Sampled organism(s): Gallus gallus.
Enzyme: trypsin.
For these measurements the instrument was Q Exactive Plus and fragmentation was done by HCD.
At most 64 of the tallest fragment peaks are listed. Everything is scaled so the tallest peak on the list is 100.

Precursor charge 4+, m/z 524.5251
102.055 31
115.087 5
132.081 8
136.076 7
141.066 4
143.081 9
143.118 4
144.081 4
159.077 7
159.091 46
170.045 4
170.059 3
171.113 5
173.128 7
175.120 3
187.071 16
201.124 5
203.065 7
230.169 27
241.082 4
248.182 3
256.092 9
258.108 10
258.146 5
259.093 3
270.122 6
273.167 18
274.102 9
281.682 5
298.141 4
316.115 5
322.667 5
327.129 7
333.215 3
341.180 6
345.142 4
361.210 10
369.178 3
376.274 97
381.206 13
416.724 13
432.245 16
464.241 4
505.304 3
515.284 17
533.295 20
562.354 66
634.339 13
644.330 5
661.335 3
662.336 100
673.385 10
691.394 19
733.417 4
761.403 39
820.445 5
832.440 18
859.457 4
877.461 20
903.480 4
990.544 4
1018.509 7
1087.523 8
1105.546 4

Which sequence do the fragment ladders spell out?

In neutral form, the 4+ precursor at m/z 524.5251 has a mass of 2094.071 Da.

y ions in order from the C-terminus, measured from water plus a proton (19.018):
y1 376.274: +357.256 = K(+229.16)
y2 562.354: +186.080 = W
y3 691.394: +129.040 = E
y4 820.445: +129.051 = E
y5 877.461: +57.016 = G
y6 990.544: +113.083 = L/I
Interval from the last y ion to the full peptide (MH+): 1104.53 = a gap, not read here

b ions: N-terminus first, starting mass one proton (1.007):
b1 361.210: +360.203 = M with the terminal +229.16
b2 432.245: +71.035 = A
b3 533.295: +101.050 = T
b4 662.336: +129.041 = E
b5 761.403: +99.067 = V
b6 832.440: +71.037 = A
b7 903.480: +71.040 = A
b8 1018.509: +115.029 = D
b9 1105.546: +87.037 = S

The peptide comes out as [+229.1629]-MATEVAADSLGEEWK[+229.1629], calculated mass 2094.071 Da. Caveat: nothing in these steps tells L from I.

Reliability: 99%
Annotated peaks:
m/z 102.055: E immonium
m/z 115.087: int. AA-CO
m/z 143.081: int. AA
m/z 143.118: int. VA-CO
m/z 159.077: int. AD-CO
m/z 159.091: W immonium
m/z 171.113: int. VA
m/z 173.128: int. SL-CO
m/z 187.071: int. AD
m/z 201.124: int. SL
m/z 203.065: int. DS
m/z 230.169: intact tag
m/z 241.082: int. EE-H2O
m/z 256.092: int. ADS-H2O
m/z 258.108: int. AAD
m/z 258.146: int. SLG
m/z 259.093: int. EE
m/z 273.167: y2-NH3++
m/z 274.102: int. ADS
m/z 281.682: y2++
m/z 316.115: int. GEE
m/z 333.215: a1
m/z 345.142: int. AADS
m/z 361.210: b1
m/z 376.274: y1
m/z 432.245: b2
m/z 505.304: a3
m/z 515.284: b3-H2O
m/z 533.295: b3
m/z 562.354: y2
m/z 634.339: a4
m/z 644.330: b4-H2O
m/z 662.336: b4
m/z 673.385: y3-H2O
m/z 691.394: y3
m/z 761.403: b5
m/z 820.445: y4
m/z 832.440: b6
m/z 859.457: y5-H2O
m/z 877.461: y5
m/z 903.480: b7
m/z 990.544: y6
m/z 1018.509: b8
m/z 1087.523: b9-H2O
m/z 1105.546: b9